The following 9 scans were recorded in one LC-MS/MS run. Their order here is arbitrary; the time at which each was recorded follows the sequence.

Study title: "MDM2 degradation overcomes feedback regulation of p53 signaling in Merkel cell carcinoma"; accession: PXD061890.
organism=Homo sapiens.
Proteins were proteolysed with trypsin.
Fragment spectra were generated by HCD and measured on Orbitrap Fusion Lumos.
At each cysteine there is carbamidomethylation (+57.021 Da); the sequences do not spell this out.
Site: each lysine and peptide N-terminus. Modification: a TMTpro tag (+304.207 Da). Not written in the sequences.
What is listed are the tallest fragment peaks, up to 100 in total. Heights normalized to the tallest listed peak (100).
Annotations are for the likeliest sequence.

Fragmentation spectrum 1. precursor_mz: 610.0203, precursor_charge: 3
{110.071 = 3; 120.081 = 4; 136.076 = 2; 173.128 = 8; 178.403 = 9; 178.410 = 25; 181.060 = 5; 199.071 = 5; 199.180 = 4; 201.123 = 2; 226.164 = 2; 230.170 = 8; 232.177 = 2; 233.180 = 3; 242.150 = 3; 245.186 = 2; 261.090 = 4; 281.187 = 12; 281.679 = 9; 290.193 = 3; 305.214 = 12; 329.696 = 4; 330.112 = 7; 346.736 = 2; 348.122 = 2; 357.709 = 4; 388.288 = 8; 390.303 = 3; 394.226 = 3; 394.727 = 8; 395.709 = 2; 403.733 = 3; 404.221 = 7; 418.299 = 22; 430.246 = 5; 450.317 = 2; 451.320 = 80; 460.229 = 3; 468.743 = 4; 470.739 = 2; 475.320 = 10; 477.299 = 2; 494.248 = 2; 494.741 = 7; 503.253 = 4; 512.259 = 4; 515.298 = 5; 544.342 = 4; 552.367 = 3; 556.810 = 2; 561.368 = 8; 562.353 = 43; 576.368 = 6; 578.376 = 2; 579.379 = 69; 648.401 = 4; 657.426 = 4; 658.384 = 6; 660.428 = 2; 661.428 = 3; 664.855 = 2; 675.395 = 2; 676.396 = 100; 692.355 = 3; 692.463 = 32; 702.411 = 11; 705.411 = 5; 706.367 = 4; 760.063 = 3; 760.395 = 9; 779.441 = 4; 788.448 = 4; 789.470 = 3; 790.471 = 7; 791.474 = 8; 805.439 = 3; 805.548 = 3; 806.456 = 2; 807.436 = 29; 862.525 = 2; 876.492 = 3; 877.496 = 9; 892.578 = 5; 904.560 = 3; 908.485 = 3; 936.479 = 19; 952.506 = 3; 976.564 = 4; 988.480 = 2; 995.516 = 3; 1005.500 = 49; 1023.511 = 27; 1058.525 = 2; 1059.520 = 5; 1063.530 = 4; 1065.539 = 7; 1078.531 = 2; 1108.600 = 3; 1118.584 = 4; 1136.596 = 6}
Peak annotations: 173.13 int(SL-CO), 201.12 int(SL), 226.16 y1++, 242.15 int(LQ), 261.09 int(ME), 281.68 y2-NH3++, 290.19 y2++, 305.21 tag ion, 330.11 int(MES-H2O), 346.74 y3++, 348.12 int(MES), 390.30 a1, 418.30 b1, 451.32 y1, 475.32 b2, 544.34 b3-H2O, 561.37 y2-H2O, 562.35 b3, 579.38 y2, 648.40 a4, 658.38 b4-H2O, 676.40 b4, 692.46 y3, 779.44 a5, 805.55 y4, 807.44 b5, 892.58 y5, 908.49 a6, 936.48 b6, 995.52 a7, 1005.50 b7-H2O, 1023.51 b7, 1108.60 a8, 1118.58 b8-H2O, 1136.60 b8
What it could be:
1. IGSNMESLLQK (confidence 0.99)
RT (min): 64.9

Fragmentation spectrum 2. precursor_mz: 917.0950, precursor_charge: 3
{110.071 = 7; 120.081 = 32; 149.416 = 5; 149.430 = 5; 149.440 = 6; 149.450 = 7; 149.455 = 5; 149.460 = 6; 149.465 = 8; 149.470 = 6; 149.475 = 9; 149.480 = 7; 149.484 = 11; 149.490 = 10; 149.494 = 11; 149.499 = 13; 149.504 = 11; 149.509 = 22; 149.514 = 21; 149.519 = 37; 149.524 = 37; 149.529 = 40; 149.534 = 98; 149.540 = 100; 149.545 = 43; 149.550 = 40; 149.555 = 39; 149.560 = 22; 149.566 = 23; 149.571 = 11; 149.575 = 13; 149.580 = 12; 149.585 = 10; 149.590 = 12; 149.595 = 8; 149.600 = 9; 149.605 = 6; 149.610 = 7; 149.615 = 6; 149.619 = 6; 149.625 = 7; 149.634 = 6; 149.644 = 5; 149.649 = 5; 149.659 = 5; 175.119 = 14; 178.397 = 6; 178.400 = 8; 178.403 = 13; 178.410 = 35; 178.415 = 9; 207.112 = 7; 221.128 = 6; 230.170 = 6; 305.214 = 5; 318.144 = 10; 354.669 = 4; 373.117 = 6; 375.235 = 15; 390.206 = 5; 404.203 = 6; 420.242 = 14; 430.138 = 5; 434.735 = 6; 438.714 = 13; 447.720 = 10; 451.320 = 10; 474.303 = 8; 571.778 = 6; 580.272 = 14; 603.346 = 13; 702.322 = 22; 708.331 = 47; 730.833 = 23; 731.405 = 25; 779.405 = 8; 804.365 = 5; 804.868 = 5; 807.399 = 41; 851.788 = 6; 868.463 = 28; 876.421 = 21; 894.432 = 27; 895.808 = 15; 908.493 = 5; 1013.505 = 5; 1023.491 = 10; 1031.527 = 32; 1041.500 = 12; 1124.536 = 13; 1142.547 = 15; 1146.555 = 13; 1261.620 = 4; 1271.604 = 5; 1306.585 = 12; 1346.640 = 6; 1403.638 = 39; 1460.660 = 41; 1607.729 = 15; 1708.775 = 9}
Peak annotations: 110.07 immonium H, 120.08 immonium F, 175.12 y1, 305.21 tag ion, 373.12 int(PCD), 375.24 y3, 420.24 b1, 430.14 int(GPCD), 434.74 y7++, 474.30 y4, 580.27 b2, 603.35 y5, 702.32 y11++, 708.33 b3, 730.83 y12++, 731.41 y6, 779.41 a4, 804.37 y13++, 804.87 y13++ isotope, 807.40 b4, 868.46 y7, 876.42 b5-H2O, 894.43 b5, 1013.51 a6, 1023.49 b6-H2O, 1031.53 y8, 1041.50 b6, 1124.54 b7-H2O, 1142.55 b7, 1146.56 y9, 1271.60 b8-H2O, 1306.59 y10, 1346.64 b9, 1403.64 y11, 1460.66 y12, 1607.73 y13, 1708.78 y14
What it could be:
1. DCQVSFTFGPCDYHQEVSLR (confidence 0.99)
RT (min): 54.6

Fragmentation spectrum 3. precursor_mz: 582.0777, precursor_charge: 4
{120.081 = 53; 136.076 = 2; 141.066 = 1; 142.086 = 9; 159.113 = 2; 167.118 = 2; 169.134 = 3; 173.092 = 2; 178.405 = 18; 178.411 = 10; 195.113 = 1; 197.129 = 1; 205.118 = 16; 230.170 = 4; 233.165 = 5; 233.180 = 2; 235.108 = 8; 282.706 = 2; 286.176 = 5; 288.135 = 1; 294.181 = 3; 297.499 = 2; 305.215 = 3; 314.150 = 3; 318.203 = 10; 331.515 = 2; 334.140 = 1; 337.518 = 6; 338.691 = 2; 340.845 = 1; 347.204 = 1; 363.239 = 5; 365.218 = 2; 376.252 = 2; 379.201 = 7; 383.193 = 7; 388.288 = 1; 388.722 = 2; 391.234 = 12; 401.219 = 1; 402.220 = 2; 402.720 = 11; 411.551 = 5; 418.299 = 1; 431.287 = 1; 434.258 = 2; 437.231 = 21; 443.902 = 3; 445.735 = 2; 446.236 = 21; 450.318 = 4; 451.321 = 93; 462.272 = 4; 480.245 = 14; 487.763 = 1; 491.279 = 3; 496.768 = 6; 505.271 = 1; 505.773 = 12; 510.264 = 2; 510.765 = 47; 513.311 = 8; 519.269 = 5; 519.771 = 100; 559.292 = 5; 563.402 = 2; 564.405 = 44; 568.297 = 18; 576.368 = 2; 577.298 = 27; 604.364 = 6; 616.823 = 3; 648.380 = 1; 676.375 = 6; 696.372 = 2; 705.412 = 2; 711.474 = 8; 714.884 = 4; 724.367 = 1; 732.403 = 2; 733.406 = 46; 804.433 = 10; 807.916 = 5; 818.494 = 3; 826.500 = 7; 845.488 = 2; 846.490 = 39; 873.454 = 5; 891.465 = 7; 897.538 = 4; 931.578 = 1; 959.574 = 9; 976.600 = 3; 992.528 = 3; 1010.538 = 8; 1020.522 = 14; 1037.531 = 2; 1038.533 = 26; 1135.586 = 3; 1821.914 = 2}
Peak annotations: 120.08 immonium F, 136.08 immonium Y, 167.12 int(PP-CO), 169.13 int(PV-CO), 195.11 int(PP), 197.13 int(PV), 235.11 int(SF), 282.71 y2++, 294.18 int(PPV), 305.22 tag ion, 334.14 int(ADF), 338.69 b3++, 365.22 int(PPVA), 376.25 b1, 383.19 int(PVAD), 391.23 int(PPPV), 402.72 b4++, 437.23 b5-H2O++, 446.24 b5++, 451.32 y1, 462.27 int(PPPVA), 480.25 int(PPVAD), 510.77 b6-H2O++, 513.31 b2, 519.77 b6++, 559.29 b7-H2O++, 564.41 y2, 568.30 b7++, 577.30 int(PPPVAD), 616.82 b8++, 648.38 a3, 676.38 b3, 711.47 y3, 714.88 b10++, 804.43 b4, 807.92 b12++, 826.50 y4, 873.45 b5-H2O, 891.47 b5, 897.54 y5, 1010.54 a6, 1020.52 b6-H2O, 1038.53 b6, 1135.59 b7
What it could be:
1. AHYQSFPPPVADFIK (confidence 0.99)
RT (min): 74.3

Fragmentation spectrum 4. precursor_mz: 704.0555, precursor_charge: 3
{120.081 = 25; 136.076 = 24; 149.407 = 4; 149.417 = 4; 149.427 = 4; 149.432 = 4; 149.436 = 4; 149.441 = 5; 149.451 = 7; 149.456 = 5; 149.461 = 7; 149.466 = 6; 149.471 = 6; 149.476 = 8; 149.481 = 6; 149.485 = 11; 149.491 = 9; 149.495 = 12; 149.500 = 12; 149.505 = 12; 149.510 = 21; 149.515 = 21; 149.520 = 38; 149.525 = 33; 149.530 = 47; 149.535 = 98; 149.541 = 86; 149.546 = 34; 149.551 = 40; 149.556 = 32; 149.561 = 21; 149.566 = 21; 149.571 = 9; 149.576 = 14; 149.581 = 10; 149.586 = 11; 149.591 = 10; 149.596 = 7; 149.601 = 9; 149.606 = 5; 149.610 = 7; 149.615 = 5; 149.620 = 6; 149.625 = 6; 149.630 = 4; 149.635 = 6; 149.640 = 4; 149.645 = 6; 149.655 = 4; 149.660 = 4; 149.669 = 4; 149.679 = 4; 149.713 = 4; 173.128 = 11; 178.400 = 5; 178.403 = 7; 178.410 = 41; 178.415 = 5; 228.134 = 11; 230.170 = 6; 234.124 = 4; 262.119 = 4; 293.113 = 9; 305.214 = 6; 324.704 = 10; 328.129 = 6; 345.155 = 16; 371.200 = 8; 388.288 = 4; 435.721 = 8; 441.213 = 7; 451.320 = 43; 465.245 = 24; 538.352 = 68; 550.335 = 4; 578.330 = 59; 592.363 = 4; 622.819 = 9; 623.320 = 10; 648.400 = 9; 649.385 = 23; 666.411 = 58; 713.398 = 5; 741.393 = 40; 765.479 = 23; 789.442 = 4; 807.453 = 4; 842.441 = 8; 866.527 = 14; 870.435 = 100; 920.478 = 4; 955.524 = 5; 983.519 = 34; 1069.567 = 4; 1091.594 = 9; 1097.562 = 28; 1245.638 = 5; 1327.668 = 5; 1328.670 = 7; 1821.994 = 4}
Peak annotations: 120.08 immonium F, 136.08 immonium Y, 305.21 tag ion, 324.70 y3-H2O++, 451.32 y1, 465.25 b1, 538.35 y2, 550.34 a2, 578.33 b2, 648.40 y3-H2O, 649.39 y3-NH3, 666.41 y3, 713.40 a3, 741.39 b3, 765.48 y4, 842.44 a4, 866.53 y5, 870.44 b4, 955.52 a5, 983.52 b5, 1069.57 a6, 1097.56 b6, 1327.67 b8-H2O, 1328.67 b8-H2O isotope
What it could be:
1. CLYELNFTVQSK (confidence 0.99)
RT (min): 66.5

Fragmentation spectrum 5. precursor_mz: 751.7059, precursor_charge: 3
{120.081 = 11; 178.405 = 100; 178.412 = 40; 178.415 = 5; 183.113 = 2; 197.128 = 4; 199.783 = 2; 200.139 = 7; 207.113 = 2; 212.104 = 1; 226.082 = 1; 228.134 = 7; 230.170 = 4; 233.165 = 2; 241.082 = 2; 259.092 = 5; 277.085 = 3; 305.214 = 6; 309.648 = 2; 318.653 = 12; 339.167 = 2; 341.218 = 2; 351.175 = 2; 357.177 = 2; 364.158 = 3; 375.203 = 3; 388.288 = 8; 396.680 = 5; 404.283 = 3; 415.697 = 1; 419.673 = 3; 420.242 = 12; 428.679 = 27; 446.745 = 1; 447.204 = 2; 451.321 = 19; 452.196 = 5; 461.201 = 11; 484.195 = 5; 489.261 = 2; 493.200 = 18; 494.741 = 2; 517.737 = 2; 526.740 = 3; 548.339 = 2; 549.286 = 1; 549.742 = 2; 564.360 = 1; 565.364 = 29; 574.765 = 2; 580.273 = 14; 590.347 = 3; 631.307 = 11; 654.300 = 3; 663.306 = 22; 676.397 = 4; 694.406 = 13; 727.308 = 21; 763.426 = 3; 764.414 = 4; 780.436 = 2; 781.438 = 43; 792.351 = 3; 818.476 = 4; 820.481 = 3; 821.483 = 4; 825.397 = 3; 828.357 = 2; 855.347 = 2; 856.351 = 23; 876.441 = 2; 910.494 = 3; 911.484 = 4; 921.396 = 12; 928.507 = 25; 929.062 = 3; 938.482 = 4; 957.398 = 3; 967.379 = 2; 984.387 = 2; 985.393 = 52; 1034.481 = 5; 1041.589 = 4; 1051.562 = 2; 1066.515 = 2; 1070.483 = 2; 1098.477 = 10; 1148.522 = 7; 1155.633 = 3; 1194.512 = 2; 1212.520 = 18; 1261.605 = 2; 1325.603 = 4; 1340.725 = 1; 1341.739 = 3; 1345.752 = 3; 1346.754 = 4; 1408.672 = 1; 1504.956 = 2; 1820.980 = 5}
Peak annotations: 120.08 immonium F, 200.14 int(IN-CO), 228.13 int(IN), 241.08 int(EE-H2O), 259.09 int(EE), 277.09 int(M(+15.99)E), 305.21 tag ion, 339.17 int(EIN-H2O), 341.22 int(INL), 357.18 int(EIN), 375.20 int(NLF), 420.24 b1, 451.32 y1, 548.34 y2-NH3, 565.36 y2, 580.27 b2, 663.31 b3-CH4SO, 676.40 y3-H2O, 694.41 y3, 727.31 b3, 763.43 y4-H2O, 764.41 y4-NH3, 781.44 y4, 792.35 b4-CH4SO, 828.36 a4, 856.35 b4, 910.49 y5-H2O, 911.48 y5-NH3, 921.40 b5-CH4SO, 928.51 y5, 957.40 a5, 967.38 b5-H2O, 985.39 b5, 1034.48 b6-CH4SO, 1041.59 y6, 1070.48 a6, 1098.48 b6, 1148.52 b7-CH4SO, 1155.63 y7, 1194.51 b7-H2O, 1212.52 b7, 1261.61 b8-CH4SO, 1325.60 b8, 1408.67 b9-CH4SO
What it could be:
1. DCM(+15.99)EEINLFSENK (confidence 0.99)
RT (min): 50.3

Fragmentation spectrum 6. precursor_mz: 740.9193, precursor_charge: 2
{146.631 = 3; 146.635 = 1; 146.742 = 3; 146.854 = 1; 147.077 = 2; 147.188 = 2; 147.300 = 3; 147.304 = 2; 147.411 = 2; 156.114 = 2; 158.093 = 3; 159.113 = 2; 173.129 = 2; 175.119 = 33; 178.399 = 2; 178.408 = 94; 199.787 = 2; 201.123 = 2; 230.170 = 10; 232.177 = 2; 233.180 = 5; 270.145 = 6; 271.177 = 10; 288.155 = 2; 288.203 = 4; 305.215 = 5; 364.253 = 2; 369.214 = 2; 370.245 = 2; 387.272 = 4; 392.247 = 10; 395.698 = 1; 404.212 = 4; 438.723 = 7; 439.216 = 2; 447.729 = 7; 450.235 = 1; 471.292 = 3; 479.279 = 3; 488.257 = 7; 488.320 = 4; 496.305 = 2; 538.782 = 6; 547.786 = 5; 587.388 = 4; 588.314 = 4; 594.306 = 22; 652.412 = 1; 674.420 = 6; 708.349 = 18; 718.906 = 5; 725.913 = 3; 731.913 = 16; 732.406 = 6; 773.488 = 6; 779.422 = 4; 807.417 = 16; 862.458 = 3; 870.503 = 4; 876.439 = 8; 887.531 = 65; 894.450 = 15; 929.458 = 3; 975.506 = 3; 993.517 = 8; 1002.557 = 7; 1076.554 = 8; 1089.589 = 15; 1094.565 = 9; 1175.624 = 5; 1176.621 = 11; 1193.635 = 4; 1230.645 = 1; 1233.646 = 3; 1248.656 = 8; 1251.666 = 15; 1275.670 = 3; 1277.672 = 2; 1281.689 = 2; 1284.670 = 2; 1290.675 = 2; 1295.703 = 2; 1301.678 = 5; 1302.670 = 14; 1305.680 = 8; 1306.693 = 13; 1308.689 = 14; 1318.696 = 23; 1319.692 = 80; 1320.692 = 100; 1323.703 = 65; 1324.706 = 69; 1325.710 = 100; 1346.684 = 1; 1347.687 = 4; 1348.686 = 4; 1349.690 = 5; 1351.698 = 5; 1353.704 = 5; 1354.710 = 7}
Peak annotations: 158.09 y1-NH3, 175.12 y1, 270.15 int(SVT-H2O), 271.18 y2-NH3, 288.16 int(SVT), 288.20 y2, 305.22 tag ion, 364.25 a1, 370.25 y3-NH3, 387.27 y3, 392.25 b1, 471.29 y4-NH3, 479.28 b2, 488.32 y4, 587.39 y5, 594.31 b3, 674.42 y6, 708.35 b4, 731.91 prec-H2O++, 732.41 prec-NH3++, 773.49 y7, 779.42 a5, 807.42 b5, 870.50 y8-NH3, 876.44 b6-H2O, 887.53 y8, 894.45 b6, 975.51 b7-H2O, 993.52 b7, 1002.56 y9, 1076.55 b8-H2O, 1089.59 y10, 1094.57 b8, 1175.62 b9-H2O, 1193.64 b9
What it could be:
1. SSDNVSVTVLR (confidence 0.99)
RT (min): 27.1

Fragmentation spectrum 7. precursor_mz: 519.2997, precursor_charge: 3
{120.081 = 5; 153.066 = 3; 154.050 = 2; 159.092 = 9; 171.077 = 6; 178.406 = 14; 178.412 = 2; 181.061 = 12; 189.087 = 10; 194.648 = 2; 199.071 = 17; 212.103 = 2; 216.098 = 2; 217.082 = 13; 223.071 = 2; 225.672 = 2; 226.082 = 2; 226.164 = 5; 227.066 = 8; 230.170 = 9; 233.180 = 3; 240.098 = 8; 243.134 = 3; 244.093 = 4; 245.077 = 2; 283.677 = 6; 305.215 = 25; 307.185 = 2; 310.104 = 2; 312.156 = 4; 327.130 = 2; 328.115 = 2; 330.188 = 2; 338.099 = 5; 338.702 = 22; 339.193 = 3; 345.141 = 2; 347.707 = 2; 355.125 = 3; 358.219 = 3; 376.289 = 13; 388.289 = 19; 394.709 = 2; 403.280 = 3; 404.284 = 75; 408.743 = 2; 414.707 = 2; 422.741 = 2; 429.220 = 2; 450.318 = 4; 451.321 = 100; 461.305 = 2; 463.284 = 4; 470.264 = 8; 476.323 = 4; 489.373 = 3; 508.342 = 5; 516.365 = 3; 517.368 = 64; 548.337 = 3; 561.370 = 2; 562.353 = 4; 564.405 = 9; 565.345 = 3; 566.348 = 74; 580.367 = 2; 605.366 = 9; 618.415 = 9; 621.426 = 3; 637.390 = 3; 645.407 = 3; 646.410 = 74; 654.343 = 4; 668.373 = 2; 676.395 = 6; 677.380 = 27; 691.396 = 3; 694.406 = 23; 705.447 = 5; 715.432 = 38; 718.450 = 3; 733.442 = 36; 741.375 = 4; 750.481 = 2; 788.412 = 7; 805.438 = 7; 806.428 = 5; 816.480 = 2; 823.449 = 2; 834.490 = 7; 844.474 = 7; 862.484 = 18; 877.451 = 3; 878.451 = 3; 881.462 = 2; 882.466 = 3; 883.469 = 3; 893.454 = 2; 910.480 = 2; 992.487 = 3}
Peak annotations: 189.09 int(ES-CO), 199.07 int(ES-H2O), 216.10 int(QD-CO), 217.08 int(ES), 226.16 y1++, 243.13 int(LE), 244.09 int(QD), 283.68 y2++, 305.22 tag ion, 327.13 int(SEQ-H2O), 338.70 y3-H2O++, 339.19 y3-NH3++, 345.14 int(SEQ), 347.71 y3++, 376.29 a1, 404.28 b1, 451.32 y1, 489.37 a2, 517.37 b2, 548.34 y2-H2O, 566.35 y2, 618.42 a3, 646.41 b3, 676.40 y3-H2O, 677.38 y3-NH3, 694.41 y3, 705.45 a4, 715.43 b4-H2O, 733.44 b4, 805.44 y4-H2O, 806.43 y4-NH3, 823.45 y4, 834.49 a5, 844.47 b5-H2O, 862.48 b5, 893.45 y5-NH3, 910.48 y5
What it could be:
1. VLESEQDK (confidence 0.99)
RT (min): 20.7

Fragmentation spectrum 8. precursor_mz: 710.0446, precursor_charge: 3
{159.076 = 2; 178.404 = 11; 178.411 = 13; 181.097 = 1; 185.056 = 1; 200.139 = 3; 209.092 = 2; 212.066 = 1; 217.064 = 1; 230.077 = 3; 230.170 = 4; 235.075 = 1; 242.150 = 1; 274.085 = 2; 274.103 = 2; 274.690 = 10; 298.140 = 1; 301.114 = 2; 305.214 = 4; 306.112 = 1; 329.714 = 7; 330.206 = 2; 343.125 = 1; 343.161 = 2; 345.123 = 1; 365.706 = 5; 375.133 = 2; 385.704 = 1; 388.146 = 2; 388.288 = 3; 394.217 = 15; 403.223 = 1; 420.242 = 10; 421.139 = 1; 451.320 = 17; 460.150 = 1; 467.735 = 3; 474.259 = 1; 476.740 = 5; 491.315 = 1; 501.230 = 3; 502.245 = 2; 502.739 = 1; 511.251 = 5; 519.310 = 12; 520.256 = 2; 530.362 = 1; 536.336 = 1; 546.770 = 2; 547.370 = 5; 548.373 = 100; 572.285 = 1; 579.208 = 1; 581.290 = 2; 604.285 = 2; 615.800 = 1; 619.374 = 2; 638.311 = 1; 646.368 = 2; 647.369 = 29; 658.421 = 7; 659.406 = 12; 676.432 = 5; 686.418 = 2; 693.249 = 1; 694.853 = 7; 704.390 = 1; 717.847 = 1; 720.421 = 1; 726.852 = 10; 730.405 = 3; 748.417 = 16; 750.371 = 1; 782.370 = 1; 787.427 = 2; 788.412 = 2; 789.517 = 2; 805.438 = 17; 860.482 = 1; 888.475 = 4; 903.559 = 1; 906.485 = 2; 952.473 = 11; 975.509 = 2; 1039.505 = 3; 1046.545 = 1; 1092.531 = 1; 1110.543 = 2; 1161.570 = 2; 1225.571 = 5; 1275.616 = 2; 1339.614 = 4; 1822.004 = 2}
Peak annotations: 159.08 int(TG), 217.06 int(M(+15.99)S-H2O), 230.08 int(DN), 235.08 int(M(+15.99)S), 242.15 int(LQ), 274.10 int(SAD), 274.69 y2++, 301.11 int(ADN), 305.21 tag ion, 306.11 int(TGM(+15.99)), 330.21 y3-NH3++, 343.16 int(DNL), 388.15 int(SADN), 420.24 b1, 421.14 int(M(+15.99)SAD), 451.32 y1, 491.32 a2, 519.31 b2, 530.36 y2-H2O, 548.37 y2, 619.37 a3, 647.37 b3, 658.42 y3-H2O, 659.41 y3-NH3, 676.43 y3, 720.42 a4, 730.41 b4-H2O, 748.42 b4, 787.43 b5-H2O, 788.41 b5-NH3, 789.52 y4, 805.44 b5, 888.48 b6-CH4SO, 903.56 y5, 952.47 b6, 975.51 b7-CH4SO, 1039.51 b7, 1046.55 b8-CH4SO, 1092.53 b8-H2O, 1110.54 b8, 1161.57 b9-CH4SO, 1225.57 b9, 1275.62 b10-CH4SO, 1339.61 b10
What it could be:
1. DVQTGM(+15.99)SADNLQPK (confidence 0.99)
RT (min): 19.3

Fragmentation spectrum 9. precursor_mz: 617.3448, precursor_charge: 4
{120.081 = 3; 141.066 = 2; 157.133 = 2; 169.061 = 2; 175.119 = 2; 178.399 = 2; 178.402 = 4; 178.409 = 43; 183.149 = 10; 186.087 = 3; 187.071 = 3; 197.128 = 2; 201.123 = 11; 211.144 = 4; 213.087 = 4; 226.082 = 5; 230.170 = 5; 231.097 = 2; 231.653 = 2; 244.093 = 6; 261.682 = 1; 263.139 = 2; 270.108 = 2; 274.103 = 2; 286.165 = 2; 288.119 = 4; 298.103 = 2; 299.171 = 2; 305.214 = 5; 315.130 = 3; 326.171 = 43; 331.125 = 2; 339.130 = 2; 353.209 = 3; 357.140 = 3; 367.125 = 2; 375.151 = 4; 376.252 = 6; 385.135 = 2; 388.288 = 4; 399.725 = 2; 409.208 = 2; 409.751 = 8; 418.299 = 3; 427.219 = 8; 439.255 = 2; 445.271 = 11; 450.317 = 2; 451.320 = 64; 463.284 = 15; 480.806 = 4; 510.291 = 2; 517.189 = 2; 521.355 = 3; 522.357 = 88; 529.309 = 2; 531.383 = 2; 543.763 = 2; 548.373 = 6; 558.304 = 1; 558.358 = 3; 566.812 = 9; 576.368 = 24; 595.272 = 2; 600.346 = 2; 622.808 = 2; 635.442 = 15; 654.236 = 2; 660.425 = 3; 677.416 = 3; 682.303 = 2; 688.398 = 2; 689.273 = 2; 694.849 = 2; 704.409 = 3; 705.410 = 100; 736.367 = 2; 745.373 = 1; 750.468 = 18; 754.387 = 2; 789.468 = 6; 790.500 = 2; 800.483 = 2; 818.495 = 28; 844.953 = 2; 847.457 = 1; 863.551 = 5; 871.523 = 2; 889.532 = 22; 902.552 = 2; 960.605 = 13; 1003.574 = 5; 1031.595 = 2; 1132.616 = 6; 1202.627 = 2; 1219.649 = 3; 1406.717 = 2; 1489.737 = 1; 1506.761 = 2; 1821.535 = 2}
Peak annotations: 169.06 int(GE-H2O), 183.15 int(PL-CO), 186.09 int(AN), 187.07 int(GE), 201.12 int(SI), 211.14 int(PL), 213.09 int(ET-H2O), 226.08 int(NE-H2O), 231.10 int(ET), 244.09 int(NE), 261.68 y2++, 270.11 int(GET-H2O), 274.10 int(ESG), 288.12 int(GET), 299.17 int(IAN), 305.21 tag ion, 315.13 int(ANE), 326.17 int(PLD), 331.13 int(NES), 375.15 int(SGET), 376.25 b1, 427.22 int(TPLD), 439.26 int(PLDI), 445.27 b2-H2O, 451.32 y1, 463.28 b2, 480.81 y6++, 510.29 int(PLDIA), 522.36 y2, 548.37 a3, 558.36 b3-H2O, 576.37 b3, 635.44 y3, 677.42 a4, 705.41 b4, 750.47 y4, 790.50 a5, 800.48 b5-H2O, 818.50 b5, 863.55 y5, 871.52 b6-H2O, 889.53 b6, 960.61 y6, 1003.57 b7, 1132.62 b8, 1202.63 b9-NH3, 1219.65 b9, 1489.74 b12-NH3, 1506.76 b12
What it could be:
1. ASIEIANESGETPLDIAK (confidence 0.99)
RT (min): 64.9